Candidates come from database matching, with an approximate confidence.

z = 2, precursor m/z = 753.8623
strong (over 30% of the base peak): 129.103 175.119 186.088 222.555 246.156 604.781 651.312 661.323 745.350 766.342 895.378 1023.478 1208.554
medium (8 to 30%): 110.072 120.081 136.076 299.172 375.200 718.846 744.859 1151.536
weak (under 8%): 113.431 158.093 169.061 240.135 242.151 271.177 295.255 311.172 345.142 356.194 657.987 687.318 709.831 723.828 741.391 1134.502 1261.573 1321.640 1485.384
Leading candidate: ANIGQKEDFEEAR 99%
Modified residues: none; Calculated mass: 1505.7110 Da; Explained intensity: 79%; Organism: Homo sapiens; Observed mass: 1505.710 Da
Peak annotations: 175.119 y1, 246.156 y2, 375.200 y3, 651.312 y5, 766.342 y6, 895.378 y7, 1023.478 y8, 1151.536 y9, 1208.554 y10, 604.781 y10^2, 1321.640 y11, 661.323 y11^2, 186.088 b2, 299.172 b3, 356.194 b4, 741.391 b7, 1261.573 b11, 1134.502 y9-NH3, 709.831 y12-NH3^2, 169.061 b2-NH3, 158.093 a2, 271.177 a3, 744.859 precursor-H2O^2, 745.350 precursor-NH3^2, 120.081 imm(F)

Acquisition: The sample material stems from Homo sapiens. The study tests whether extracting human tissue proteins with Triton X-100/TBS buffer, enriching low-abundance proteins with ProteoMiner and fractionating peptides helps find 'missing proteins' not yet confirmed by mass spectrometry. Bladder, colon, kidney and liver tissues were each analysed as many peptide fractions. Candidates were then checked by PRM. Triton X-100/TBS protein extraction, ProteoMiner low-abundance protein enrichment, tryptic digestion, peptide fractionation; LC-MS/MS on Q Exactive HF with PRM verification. The sample: material: bladder tissue; method: LC-MS/MS, Q Exactive HF. Which fragmentation method? HCD.